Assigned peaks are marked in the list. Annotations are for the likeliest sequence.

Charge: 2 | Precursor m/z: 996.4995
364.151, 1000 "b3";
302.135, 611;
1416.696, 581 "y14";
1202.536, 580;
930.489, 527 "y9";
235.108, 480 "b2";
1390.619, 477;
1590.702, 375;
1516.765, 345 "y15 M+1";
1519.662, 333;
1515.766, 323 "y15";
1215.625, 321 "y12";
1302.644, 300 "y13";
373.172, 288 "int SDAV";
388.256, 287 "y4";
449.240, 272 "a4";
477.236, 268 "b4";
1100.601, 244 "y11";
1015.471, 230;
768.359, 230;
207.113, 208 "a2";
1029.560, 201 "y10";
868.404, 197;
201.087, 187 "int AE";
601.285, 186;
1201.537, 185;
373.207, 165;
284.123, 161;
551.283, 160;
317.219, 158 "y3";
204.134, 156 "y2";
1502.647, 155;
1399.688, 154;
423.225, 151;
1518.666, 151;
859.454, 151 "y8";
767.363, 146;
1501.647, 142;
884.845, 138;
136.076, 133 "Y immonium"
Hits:
- YAEIVNSDAVAQDEVAIGK [near certain, 99%]
PTMs: none
Formula: C86H138N22O32
Monoisotopic mass: 1990.9848 Da
Precursor error: -0.2 ppm
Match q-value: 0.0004
Protein: Transcription elongation factor GreA (greA, Q97PT2)
Species: Streptococcus pneumoniae
Neutral mass: 1990.984 Da
Apparently also in the isolation window: VSDVAESTGEFTSEQFEK (2+), giving b3 = 302.135, y3 = 423.225, y4 = 551.283, b6 = 601.285, y6 = 767.363, y7 = 868.404, y8 = 1015.471, y10 = 1201.537, y13 = 1518.666

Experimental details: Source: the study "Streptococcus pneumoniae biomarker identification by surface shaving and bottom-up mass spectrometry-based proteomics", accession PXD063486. Sample source (organism): Streptococcus pneumoniae. Recorded for this sample: strain: CCUG 17113; material: intact cells (surface-shaved peptides); medium: Columbia agar with 5% horse blood; time: 18 h (stationary phase); extract: trypsin surface shaving; method: Orbitrap Fusion Lumos, DDA. The proteins had been digested by trypsin.